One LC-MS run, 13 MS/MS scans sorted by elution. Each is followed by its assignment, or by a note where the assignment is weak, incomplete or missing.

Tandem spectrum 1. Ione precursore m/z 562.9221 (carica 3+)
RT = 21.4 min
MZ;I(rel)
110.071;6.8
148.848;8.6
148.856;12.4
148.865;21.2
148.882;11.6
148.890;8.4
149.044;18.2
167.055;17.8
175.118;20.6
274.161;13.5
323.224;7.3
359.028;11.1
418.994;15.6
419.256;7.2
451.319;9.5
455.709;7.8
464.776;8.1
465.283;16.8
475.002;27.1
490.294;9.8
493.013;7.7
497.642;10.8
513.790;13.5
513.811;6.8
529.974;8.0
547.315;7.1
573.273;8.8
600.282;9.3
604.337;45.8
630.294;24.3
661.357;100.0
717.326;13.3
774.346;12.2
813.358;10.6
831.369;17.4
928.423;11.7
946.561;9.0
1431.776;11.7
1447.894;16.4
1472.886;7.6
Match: (tmtpro)-GGAGGGPGGSGGGS(ph)SQR (60%); (tmtpro)-GGAGGGPGGSGGGSS(ph)QR (35%)
The doubt is over which residue is modified.
Taxon: Mus musculus
Fragment matches for the leading candidate:
| m/z | ion |
|---|---|
| 175.118 | y1 |
| 419.256 | b2 |
| 490.294 | b3 |
| 547.315 | b4 |
| 573.273 | y6-H3PO4 |
| 604.337 | b5 |
| 630.294 | y7-H3PO4 |
| 661.357 | b6 |
| 717.326 | y8-H3PO4 |
| 774.346 | y9-H3PO4 |
| 831.369 | y10-H3PO4 |
| 928.423 | y11-H3PO4 |

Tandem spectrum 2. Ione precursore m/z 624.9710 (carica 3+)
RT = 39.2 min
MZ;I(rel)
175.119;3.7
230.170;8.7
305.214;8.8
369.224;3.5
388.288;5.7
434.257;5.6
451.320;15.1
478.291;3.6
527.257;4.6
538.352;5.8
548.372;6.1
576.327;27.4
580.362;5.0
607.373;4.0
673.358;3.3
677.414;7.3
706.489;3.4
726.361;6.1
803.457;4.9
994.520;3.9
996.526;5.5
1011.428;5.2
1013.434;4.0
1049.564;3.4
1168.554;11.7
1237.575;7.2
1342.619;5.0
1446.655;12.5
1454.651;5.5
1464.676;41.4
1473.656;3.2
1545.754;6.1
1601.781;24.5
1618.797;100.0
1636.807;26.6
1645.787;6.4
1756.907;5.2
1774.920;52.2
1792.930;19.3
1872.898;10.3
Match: (tmtpro)-EYEGGRGDS(ph)SK(tmtpro) (90%)
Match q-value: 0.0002
Taxon: Mus musculus
Fragment matches:
| m/z | ion |
|---|---|
| 305.214 | tag ion |
| 434.257 | b1 |
| 451.320 | y1 |
| 538.352 | y2 |
| 607.373 | y3-H3PO4 |
| 726.361 | b3 |
| 1049.564 | y8-H3PO4 |
| 1168.554 | b8 |
| 1237.575 | b9-H3PO4 |
| 1872.898 | precursor |

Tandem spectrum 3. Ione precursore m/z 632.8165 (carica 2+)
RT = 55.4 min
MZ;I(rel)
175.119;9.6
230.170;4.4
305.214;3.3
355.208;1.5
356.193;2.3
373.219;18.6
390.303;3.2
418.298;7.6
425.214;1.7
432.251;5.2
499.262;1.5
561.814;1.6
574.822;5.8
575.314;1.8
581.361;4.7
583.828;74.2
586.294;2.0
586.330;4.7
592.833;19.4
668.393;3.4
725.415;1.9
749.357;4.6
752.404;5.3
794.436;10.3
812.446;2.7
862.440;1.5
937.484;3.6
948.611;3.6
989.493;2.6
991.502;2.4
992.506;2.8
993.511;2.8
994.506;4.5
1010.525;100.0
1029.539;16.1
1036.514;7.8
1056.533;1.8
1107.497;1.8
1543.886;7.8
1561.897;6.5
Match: (tmtpro)-LYSGS(ph)PTR (99%)
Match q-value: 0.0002
Taxon: Mus musculus
Fragment matches:
| m/z | ion |
|---|---|
| 175.119 | y1 |
| 305.214 | tag ion |
| 355.208 | y3-H2O |
| 356.193 | y3-NH3 |
| 373.219 | y3 |
| 390.303 | a1 |
| 418.298 | b1 |
| 499.262 | y5-H3PO4 |
| 581.361 | b2 |
| 583.828 | precursor-H3PO4^2 |
| 586.294 | y6-H3PO4 |
| 668.393 | b3 |
| 725.415 | b4 |
| 749.357 | y7-H3PO4 |
| 794.436 | b5-H3PO4 |

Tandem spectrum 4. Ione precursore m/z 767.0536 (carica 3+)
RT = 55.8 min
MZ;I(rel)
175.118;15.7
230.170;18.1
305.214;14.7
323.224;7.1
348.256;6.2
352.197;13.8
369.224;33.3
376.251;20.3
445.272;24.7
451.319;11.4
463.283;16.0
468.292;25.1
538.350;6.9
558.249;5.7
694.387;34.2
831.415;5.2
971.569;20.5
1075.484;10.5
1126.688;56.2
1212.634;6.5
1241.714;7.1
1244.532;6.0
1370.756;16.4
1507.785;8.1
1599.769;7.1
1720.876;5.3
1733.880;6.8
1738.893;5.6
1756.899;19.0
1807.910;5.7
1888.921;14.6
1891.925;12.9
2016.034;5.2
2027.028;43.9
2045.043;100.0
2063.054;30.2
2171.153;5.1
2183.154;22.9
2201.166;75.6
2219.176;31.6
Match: (tmtpro)-ASPS(ph)SDEDK(tmtpro)PEVPPR (45%); (tmtpro)-ASPSS(ph)DEDK(tmtpro)PEVPPR (40%); (tmtpro)-AS(ph)PSSDEDK(tmtpro)PEVPPR (15%)
The doubt is over which residue is modified.
Taxon: Mus musculus
Fragment matches for the leading candidate:
| m/z | ion |
|---|---|
| 175.118 | y1 |
| 305.214 | tag ion |
| 348.256 | a1 |
| 352.197 | y3-NH3 |
| 369.224 | y3 |
| 376.251 | b1 |
| 445.272 | b2-H2O |
| 463.283 | b2 |
| 468.292 | y4 |
| 694.387 | y6 |
| 831.415 | b6-H3PO4 |
| 1075.484 | b8-H3PO4 |
| 1126.688 | y7 |
| 1241.714 | y8 |
| 1370.756 | y9 |
| 1507.785 | b9-H3PO4 |
| 1733.880 | b11-H3PO4 |
| 1738.893 | y13-H3PO4 |

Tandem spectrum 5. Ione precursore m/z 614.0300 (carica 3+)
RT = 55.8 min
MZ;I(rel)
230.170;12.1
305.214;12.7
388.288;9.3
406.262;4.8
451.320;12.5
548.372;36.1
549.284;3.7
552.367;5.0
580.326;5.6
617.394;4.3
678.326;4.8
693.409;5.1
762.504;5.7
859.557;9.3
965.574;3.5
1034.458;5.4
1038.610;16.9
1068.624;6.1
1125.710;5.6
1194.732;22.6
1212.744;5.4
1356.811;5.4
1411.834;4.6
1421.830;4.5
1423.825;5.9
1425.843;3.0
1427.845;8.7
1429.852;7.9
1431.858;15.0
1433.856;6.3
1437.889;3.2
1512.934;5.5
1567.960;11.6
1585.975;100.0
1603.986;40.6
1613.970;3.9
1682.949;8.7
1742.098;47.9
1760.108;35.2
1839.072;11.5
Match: (tmtpro)-TSSIK(tmtpro)S(ph)PK(tmtpro) (99%)
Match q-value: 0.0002
Taxon: Mus musculus
Fragment matches:
| m/z | ion |
|---|---|
| 305.214 | tag ion |
| 406.262 | b1 |
| 451.320 | y1 |
| 548.372 | y2 |
| 580.326 | b3 |
| 617.394 | y3-H3PO4 |
| 693.409 | b4 |
| 1125.710 | b5 |
| 1194.732 | b6-H3PO4 |

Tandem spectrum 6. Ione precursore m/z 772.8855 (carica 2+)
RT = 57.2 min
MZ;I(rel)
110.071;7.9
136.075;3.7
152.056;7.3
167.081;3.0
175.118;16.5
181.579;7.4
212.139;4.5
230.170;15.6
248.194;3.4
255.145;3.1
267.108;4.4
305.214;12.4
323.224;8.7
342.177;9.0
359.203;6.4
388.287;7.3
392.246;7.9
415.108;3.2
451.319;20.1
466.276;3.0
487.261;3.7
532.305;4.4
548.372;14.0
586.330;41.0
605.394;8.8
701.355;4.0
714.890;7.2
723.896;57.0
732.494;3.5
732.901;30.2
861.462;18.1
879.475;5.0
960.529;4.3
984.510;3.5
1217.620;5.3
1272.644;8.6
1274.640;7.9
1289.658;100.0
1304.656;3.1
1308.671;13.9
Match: (tmtpro)-SAS(ph)TLDVQPSR (90%); (tmtpro)-SAST(ph)LDVQPSR (10%)
The doubt is over which residue is modified.
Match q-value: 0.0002
Taxon: Mus musculus
Fragment matches for the leading candidate:
| m/z | ion |
|---|---|
| 175.118 | y1 |
| 305.214 | tag ion |
| 342.177 | y3-NH3 |
| 359.203 | y3 |
| 392.246 | b1 |
| 487.261 | y4 |
| 532.305 | b3-H3PO4 |
| 586.330 | y5 |
| 701.355 | y6 |
| 723.896 | precursor-H3PO4^2 |
| 861.462 | b6-H3PO4 |
| 960.529 | b7-H3PO4 |
| 984.510 | y9-H3PO4 |

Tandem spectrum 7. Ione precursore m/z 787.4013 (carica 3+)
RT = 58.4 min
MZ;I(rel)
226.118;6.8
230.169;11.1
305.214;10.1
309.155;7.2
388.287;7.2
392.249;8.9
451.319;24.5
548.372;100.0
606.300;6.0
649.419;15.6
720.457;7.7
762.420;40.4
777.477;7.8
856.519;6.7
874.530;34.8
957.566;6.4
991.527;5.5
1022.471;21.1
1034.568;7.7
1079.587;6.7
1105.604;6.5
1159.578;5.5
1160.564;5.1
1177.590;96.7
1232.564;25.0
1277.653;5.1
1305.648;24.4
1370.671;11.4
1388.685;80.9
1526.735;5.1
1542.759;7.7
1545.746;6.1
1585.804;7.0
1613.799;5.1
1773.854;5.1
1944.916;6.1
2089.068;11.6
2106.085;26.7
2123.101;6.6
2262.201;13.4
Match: (tmtpro)-RWDQTADQT(ph)PGATPK(tmtpro) (99%)
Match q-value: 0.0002
Taxon: Mus musculus
Fragment matches:
| m/z | ion |
|---|---|
| 226.118 | internal PGA |
| 305.214 | tag ion |
| 451.319 | y1 |
| 548.372 | y2 |
| 649.419 | y3 |
| 720.457 | y4 |
| 762.420 | b3 |
| 777.477 | y5 |
| 856.519 | y6-H2O |
| 874.530 | y6 |
| 957.566 | y7-H3PO4 |
| 991.527 | b5 |
| 1159.578 | b7-H2O |
| 1160.564 | b7-NH3 |
| 1177.590 | b7 |
| 1277.653 | a8 |
| 1305.648 | b8 |
| 1388.685 | b9-H3PO4 |
| 1542.759 | b11-H3PO4 |
| 1613.799 | b12-H3PO4 |

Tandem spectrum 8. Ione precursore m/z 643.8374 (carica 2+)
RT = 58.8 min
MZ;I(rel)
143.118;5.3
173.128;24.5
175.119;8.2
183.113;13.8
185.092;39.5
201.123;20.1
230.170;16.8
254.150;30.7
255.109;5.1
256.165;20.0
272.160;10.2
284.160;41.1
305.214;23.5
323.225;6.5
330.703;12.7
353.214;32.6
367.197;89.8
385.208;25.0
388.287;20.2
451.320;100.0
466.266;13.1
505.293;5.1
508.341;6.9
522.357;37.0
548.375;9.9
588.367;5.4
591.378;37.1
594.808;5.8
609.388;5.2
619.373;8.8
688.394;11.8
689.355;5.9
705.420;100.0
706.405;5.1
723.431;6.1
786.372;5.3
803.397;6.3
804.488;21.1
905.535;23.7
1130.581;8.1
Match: (ac)-AAVTVNS(ph)AK(tmtpro) (99%)
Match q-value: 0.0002
Fragment matches:
| m/z | ion |
|---|---|
| 173.128 | internal VT-CO |
| 183.113 | internal VT-H2O |
| 185.092 | b2 |
| 201.123 | internal VT |
| 254.150 | internal AVT-H2O |
| 256.165 | a3 |
| 272.160 | internal AVT |
| 284.160 | b3 |
| 305.214 | tag ion |
| 353.214 | y4-H3PO4^2 |
| 367.197 | b4-H2O |
| 385.208 | b4 |
| 451.320 | y1 |
| 466.266 | b5-H2O |
| 522.357 | y2 |
| 591.378 | y3-H3PO4 |
| 689.355 | y3 |
| 705.420 | y4-H3PO4 |
| 786.372 | y4-NH3 |
| 803.397 | y4 |
| 804.488 | y5-H3PO4 |
| 905.535 | y6-H3PO4 |

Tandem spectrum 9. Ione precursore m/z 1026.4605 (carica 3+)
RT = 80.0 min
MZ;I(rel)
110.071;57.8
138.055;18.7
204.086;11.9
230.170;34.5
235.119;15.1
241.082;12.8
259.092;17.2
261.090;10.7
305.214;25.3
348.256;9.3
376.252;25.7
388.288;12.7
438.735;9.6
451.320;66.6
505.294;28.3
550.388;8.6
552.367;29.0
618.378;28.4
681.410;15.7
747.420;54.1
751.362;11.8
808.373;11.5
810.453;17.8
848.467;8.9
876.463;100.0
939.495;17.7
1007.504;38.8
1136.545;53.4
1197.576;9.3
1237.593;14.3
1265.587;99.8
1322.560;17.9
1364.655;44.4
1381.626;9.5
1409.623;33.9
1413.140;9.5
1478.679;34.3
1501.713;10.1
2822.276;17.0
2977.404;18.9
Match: (tmtpro)-AELEEMEEVHPS(ph)DEEEEETK(tmtpro) (99%)
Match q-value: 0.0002
Taxon: Mus musculus
Fragment matches:
| m/z | ion |
|---|---|
| 110.071 | imm. H |
| 235.119 | internal HP |
| 241.082 | internal EE-H2O |
| 259.092 | internal EE |
| 261.090 | internal EM |
| 305.214 | tag ion |
| 348.256 | a1 |
| 376.252 | b1 |
| 451.320 | y1 |
| 505.294 | b2 |
| 552.367 | y2 |
| 618.378 | b3 |
| 681.410 | y3 |
| 747.420 | b4 |
| 751.362 | b10^2 |
| 808.373 | y11-H3PO4^2 |
| 810.453 | y4 |
| 848.467 | a5 |
| 876.463 | b5 |
| 939.495 | y5 |
| 1007.504 | b6 |
| 1136.545 | b7 |
| 1197.576 | y7 |
| 1237.593 | a8 |
| 1265.587 | b8 |
| 1364.655 | b9 |
| 1381.626 | y9-H3PO4 |
| 1478.679 | y10-H3PO4 |
| 1501.713 | b10 |

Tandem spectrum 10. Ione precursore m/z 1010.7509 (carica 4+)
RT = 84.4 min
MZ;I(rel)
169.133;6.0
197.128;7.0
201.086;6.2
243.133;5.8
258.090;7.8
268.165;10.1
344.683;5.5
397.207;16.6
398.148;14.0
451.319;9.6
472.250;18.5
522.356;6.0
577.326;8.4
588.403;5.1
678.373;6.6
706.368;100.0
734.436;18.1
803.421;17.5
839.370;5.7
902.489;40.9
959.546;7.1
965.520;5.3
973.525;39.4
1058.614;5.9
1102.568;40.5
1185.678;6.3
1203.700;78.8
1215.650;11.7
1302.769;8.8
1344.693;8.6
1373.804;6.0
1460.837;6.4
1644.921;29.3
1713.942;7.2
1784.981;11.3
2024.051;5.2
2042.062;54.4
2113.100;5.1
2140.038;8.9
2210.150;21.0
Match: (tmtpro)-GNTEPVAELEATTDPAPC(cam)AS(ph)PSSAVPTTK(tmtpro)PAER (98%)
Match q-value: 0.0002
Taxon: Mus musculus
Fragment matches:
| m/z | ion |
|---|---|
| 169.133 | internal PV-CO |
| 197.128 | internal PV |
| 201.086 | internal AE |
| 243.133 | internal EL |
| 258.090 | internal PC(cam) |
| 268.165 | internal PVA |
| 397.207 | internal EPVA |
| 472.250 | y4 |
| 577.326 | b3 |
| 678.373 | a4 |
| 706.368 | b4 |
| 803.421 | b5 |
| 902.489 | b6 |
| 973.525 | b7 |
| 1102.568 | b8 |
| 1185.678 | y8-H2O |
| 1203.700 | y8 |
| 1215.650 | b9 |
| 1302.769 | y9 |
| 1344.693 | b10 |
| 1373.804 | y10 |
| 1460.837 | y11 |
| 1644.921 | y13 |
| 1713.942 | y14-H3PO4 |
| 1784.981 | y15-H3PO4 |
| 2042.062 | y17-H3PO4 |
| 2113.100 | y18-H3PO4 |
| 2140.038 | y17 |
| 2210.150 | y19-H3PO4 |

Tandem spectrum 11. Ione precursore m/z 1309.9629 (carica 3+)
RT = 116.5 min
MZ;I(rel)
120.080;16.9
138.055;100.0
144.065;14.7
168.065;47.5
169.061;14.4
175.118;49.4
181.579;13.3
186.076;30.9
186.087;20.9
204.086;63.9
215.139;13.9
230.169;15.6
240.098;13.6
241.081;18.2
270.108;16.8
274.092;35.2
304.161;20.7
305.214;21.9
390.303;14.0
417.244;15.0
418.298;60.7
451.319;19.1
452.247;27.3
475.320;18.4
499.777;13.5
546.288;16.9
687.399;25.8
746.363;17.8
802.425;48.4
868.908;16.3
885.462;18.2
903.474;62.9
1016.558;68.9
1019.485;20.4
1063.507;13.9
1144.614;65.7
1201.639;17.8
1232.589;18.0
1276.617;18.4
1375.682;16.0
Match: (tmtpro)-LGPDDTLQGQELSTEPDGPLSVNVFTS(ph)AEELER (75%); (tmtpro)-LGPDDTLQGQELSTEPDGPLSVNVFT(ph)SAEELER (25%)
The doubt is over which residue is modified.
Taxon: Mus musculus
Fragment matches for the leading candidate:
| m/z | ion |
|---|---|
| 120.080 | imm. F |
| 175.118 | y1 |
| 186.087 | internal QG |
| 215.139 | internal TL |
| 270.108 | internal GPD |
| 304.161 | y2 |
| 305.214 | tag ion |
| 390.303 | a1 |
| 417.244 | y3 |
| 418.298 | b1 |
| 475.320 | b2 |
| 546.288 | y4 |
| 687.399 | b4 |
| 746.363 | y6 |
| 802.425 | b5 |
| 885.462 | b6-H2O |
| 903.474 | b6 |
| 1016.558 | b7 |
| 1063.507 | y9-H3PO4 |
| 1144.614 | b8 |
| 1201.639 | b9 |
| 1276.617 | y11-H3PO4 |
| 1375.682 | y12-H3PO4 |

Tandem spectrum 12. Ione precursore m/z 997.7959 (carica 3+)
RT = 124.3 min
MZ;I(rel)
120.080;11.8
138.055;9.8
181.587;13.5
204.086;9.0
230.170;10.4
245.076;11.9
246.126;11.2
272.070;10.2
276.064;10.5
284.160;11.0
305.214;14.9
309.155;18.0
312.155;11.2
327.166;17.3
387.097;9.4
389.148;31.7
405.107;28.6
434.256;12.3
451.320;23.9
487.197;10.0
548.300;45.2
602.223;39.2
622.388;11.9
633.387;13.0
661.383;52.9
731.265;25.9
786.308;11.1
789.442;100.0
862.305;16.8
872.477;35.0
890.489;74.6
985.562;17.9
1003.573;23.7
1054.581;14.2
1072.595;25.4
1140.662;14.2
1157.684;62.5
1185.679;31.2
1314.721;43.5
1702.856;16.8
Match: (tmtpro)-ENLQTIS(ph)LEC(cam)LDVPTQC(cam)DEMVI (90%)
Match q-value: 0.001
Taxon: Mus musculus
Fragment matches:
| m/z | ion |
|---|---|
| 245.076 | internal DE |
| 276.064 | internal C(cam)D |
| 305.214 | tag ion |
| 309.155 | internal PTQ-H2O |
| 312.155 | internal DVP |
| 327.166 | internal PTQ |
| 387.097 | internal C(cam)DE-H2O |
| 389.148 | internal C(cam)LD |
| 405.107 | internal C(cam)DE |
| 434.256 | b1 |
| 487.197 | internal PTQC(cam) |
| 548.300 | b2 |
| 602.223 | internal PTQC(cam)D |
| 633.387 | a3 |
| 661.383 | b3 |
| 731.265 | internal PTQC(cam)DE |
| 789.442 | b4 |
| 872.477 | b5-H2O |
| 890.489 | b5 |
| 985.562 | b6-H2O |
| 1003.573 | b6 |
| 1072.595 | b7-H3PO4 |
| 1185.679 | b8-H3PO4 |
| 1314.721 | b9-H3PO4 |
| 1702.856 | b12-H3PO4 |

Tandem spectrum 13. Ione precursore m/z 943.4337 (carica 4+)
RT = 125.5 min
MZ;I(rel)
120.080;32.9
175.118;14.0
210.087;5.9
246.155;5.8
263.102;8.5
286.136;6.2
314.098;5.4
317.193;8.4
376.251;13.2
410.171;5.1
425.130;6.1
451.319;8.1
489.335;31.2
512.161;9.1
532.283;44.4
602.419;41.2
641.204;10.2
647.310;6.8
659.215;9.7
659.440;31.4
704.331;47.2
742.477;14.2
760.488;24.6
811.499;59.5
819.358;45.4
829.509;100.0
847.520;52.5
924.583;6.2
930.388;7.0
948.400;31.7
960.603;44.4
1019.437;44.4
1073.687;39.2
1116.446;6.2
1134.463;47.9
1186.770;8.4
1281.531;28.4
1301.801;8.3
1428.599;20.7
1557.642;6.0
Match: (tmtpro)-ALLGTSLLLDGVES(ph)ESDEEFFDAEDGDSQAAR (50%); (tmtpro)-ALLGTSLLLDGVESES(ph)DEEFFDAEDGDSQAAR (45%)
The doubt is over which residue is modified.
Taxon: Mus musculus
Fragment matches for the leading candidate:
| m/z | ion |
|---|---|
| 120.080 | imm. F |
| 175.118 | y1 |
| 246.155 | y2 |
| 263.102 | internal FD |
| 317.193 | y3 |
| 376.251 | b1 |
| 410.171 | internal FFD |
| 489.335 | b2 |
| 532.283 | y5 |
| 602.419 | b3 |
| 647.310 | y6 |
| 659.440 | b4 |
| 704.331 | y7 |
| 742.477 | b5-H2O |
| 760.488 | b5 |
| 819.358 | y8 |
| 829.509 | b6-H2O |
| 847.520 | b6 |
| 930.388 | y9-H2O |
| 948.400 | y9 |
| 960.603 | b7 |
| 1019.437 | y10 |
| 1073.687 | b8 |
| 1116.446 | y11-H2O |
| 1134.463 | y11 |
| 1186.770 | b9 |
| 1281.531 | y12 |
| 1301.801 | b10 |
| 1428.599 | y13 |
| 1557.642 | y14 |

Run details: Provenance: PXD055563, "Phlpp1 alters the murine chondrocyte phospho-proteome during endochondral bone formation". Material from Mus musculus was analysed. Sample details: material: chondrocytes; extract: phosphopeptide enriched (Fe-NTA); fraction: 11. Digested with trypsin. The measurements were made on Orbitrap Fusion Lumos.